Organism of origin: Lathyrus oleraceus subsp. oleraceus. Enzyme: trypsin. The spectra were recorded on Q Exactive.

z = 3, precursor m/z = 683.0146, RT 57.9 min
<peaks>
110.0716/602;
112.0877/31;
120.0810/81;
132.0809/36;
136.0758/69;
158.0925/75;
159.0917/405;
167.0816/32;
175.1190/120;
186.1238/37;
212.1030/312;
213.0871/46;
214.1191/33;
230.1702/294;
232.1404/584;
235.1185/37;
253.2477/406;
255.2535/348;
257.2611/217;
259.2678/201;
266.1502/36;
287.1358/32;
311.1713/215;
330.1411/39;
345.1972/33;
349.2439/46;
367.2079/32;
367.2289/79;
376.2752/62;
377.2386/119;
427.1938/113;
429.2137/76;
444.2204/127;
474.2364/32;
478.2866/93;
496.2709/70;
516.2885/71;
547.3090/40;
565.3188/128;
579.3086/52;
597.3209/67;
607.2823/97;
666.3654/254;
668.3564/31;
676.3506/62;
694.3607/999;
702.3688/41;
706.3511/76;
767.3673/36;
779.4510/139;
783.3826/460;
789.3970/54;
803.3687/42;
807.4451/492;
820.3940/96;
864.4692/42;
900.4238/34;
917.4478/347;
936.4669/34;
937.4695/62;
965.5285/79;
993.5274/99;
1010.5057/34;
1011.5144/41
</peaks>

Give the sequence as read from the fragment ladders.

Precursor record: m/z 683.0146 | charge 3+ | neutral mass 2046.022 Da.

y series (read from the C-terminus; start 19.018, water plus a proton):
y1 175.1190: +156.1012 = R
y2 232.1404: +57.0214 = G
y4 444.2204: +212.0800 = a gap (could be D + P, in either order)
y5 607.2823: +163.0619 = Y
y6 706.3511: +99.0688 = V
y7 820.3940: +114.0429 = N
y8 917.4478: +97.0538 = P
What remains between the final y ion and the whole peptide (MH+)? 1129.58 = an unresolved gap

b ions read from the N-terminal end; the starting point is a proton (1.007):
b1 377.2386: +376.2313 = F with the terminal +229.16
b2 478.2866: +101.0480 = T
b3 565.3188: +87.0322 = S
b4 694.3607: +129.0419 = E
b5 807.4451: +113.0844 = L/I
b6 993.5274: +186.0823 = W

Between the cleavages of b 993.5274 and y 917.4478, by the precursor mass: 137.06 = H

Result: (tmt)-FTSELWHPNVY[212.0800]GR, incomplete where a mass is shown. L is written for L/I.

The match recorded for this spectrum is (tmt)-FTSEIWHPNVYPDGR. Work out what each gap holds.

The gap of 212.0800 is PD, calculated 212.080.
Total: 2046.016 Da calculated, 2046.022 Da from the precursor.

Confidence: 99%
Assigned peaks: immonium H at 110.0716; immonium R-17 at 112.0877; immonium F at 120.0810; immonium Y at 136.0758; y(1)-17 at 158.0925; immonium W at 159.0917; y(1) at 175.1190; internal NV-28 at 186.1238; internal PN at 212.1030; internal PD at 213.0871; internal NV at 214.1191; tag ion at 230.1702; y(2) at 232.1404; internal HP at 235.1185; internal PNV at 311.1713; y(3)-17 at 330.1411; a(1) at 349.2439; b(1) at 377.2386; y(4)-17 at 427.1938; internal EIW at 429.2137; y(4) at 444.2204; internal PNVY at 474.2364; b(2) at 478.2866; b(3)-18 at 547.3090; b(3) at 565.3188; y(5) at 607.2823; a(4) at 666.3654; b(4)-18 at 676.3506; b(4) at 694.3607; y(6) at 706.3511; a(5) at 779.4510; y(7)-17 at 803.3687; b(5) at 807.4451; y(7) at 820.3940; y(8)-17 at 900.4238; y(8) at 917.4478; a(6) at 965.5285; b(6) at 993.5274
Looks chimeric with: (tmt)-HETADINVFSWGVANR, 3+, precursor 682.35. Ions: b(2) at 496.2709; y(5) at 516.2885; b(3) at 597.3209; b(4) at 668.3564; y(6) at 702.3688; b(5) at 783.3826; y(7) at 789.3970; y(8) at 936.4669; b(7) at 1010.5057